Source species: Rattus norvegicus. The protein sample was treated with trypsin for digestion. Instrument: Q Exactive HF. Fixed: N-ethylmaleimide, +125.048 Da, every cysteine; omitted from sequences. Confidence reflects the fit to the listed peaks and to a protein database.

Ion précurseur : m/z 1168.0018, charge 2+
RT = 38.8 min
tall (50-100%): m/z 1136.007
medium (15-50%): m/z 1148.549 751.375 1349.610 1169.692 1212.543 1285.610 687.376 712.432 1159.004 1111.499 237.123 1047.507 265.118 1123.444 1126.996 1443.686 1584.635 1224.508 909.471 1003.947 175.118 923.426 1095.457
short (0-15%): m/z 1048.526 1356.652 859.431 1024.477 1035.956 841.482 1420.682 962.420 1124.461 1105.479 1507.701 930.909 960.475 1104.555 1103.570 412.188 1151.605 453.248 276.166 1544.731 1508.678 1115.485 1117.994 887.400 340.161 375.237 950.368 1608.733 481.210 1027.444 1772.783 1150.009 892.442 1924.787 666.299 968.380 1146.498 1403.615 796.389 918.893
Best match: TYFSCTSAHTSTGDGTAM(+15.99)VTR 0.99
PTMs: oxidation on M18; Chemical formula: C96H147N27O37S2; Mass error: -0.1 ppm; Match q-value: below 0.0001; Protein match: Succinate dehydrogenase [ubiquinone] flavoprotein subunit, mitochondrial (Sdha, Q920L2); Species: Rattus norvegicus; Neutral mass: 2333.989 Da
Interpreted peaks:
y1+ 175.118
a2+ 237.123
b2+ 265.118
y2+ 276.166
y3+ 375.237
b3+ 412.188
b4-H2O+ 481.210
y13-H2O++ 666.299
y7-CH4SO+ 687.376
y7+ 751.375
y9-CH4SO+ 859.431
y17++ 918.893
y9+ 923.426
y10-CH4SO+ 960.475
y18++ 962.420
b8-H2O+ 968.380
y19-CH4SO++ 1003.947
y10+ 1024.477
y19-NH3++ 1027.444
y19++ 1035.956
y11-CH4SO+ 1047.507
a9+ 1095.457
y11+ 1111.499
b9+ 1123.444
precursor-CH4SO++ 1136.007
y12-CH4SO+ 1148.549
precursor-H2O++ 1159.004
y12+ 1212.543
b10+ 1224.508
y13-CH4SO+ 1285.610
y13+ 1349.610
y14-CH4SO+ 1356.652
y14-NH3+ 1403.615
y15-CH4SO+ 1443.686
y15+ 1507.701
y16-CH4SO+ 1544.731
b14+ 1584.635
y16+ 1608.733
y17-CH4SO+ 1772.783